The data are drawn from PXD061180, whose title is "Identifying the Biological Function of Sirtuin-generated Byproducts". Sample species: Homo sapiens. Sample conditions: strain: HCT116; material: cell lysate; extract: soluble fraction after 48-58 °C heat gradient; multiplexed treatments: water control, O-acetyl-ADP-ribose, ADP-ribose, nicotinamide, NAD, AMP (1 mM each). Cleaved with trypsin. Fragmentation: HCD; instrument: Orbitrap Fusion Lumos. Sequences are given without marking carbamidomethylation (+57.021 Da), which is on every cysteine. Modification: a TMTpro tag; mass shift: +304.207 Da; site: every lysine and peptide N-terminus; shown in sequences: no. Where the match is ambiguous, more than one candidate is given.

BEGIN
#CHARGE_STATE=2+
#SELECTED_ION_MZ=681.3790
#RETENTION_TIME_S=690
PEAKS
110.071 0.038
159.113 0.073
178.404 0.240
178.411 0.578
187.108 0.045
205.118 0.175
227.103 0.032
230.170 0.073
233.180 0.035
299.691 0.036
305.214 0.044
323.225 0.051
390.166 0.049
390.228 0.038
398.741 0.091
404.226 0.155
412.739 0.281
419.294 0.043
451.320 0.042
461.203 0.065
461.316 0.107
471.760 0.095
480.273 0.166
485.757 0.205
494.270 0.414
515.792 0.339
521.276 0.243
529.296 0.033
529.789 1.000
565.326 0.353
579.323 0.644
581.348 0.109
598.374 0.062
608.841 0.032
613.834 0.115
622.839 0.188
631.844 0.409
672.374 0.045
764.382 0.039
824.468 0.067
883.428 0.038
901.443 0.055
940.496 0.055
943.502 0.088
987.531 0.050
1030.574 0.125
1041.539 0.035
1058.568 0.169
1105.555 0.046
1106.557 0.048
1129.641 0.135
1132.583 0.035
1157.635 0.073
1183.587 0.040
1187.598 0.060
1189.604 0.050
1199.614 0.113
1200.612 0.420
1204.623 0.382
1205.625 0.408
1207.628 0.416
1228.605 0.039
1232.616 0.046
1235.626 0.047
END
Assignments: 205.118 (y2+), 764.382 (y7+), 901.443 (y8+), 461.316 (b1+), 598.374 (b2+), 824.468 (b4+), 412.739 (b4++), 987.531 (b5+), 494.270 (b5++), 1058.568 (b6+), 529.789 (b6++), 1157.635 (b7+), 579.323 (b7++), 622.839 (b8++), 187.108 (y2-H2O+), 883.428 (y8-H2O+), 581.348 (b2-NH3+), 404.226 (b4-NH3++), 485.757 (b5-NH3++), 1041.539 (b6-NH3+), 521.276 (b6-NH3++), 613.834 (b8-H2O++), 1030.574 (a6+), 1129.641 (a7+), 672.374 (parent-H2O++), 227.103 (int PE), 390.166 (int PEY), 461.203 (int PEYA), 110.071 (immonium H), 305.214 (whole tag)
Candidates, best first: {"RHPEYAVSV": 0.99}
Modified residues: only the fixed ones
Chemical formula: C55[13C]7H97N15[15N]2O17
Monoisotopic mass: 1360.7424 Da
Share of listed intensity explained: 49%
Bonds covered: 7 of 8
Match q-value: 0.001
Protein match: Albumin (ALB, P02769)
Location: 360-368
Organism: Bos taurus
Observed mass: 1360.743 Da
Cleavage: one end was not made by the enzyme
Order not shown by the fragments: P3-E4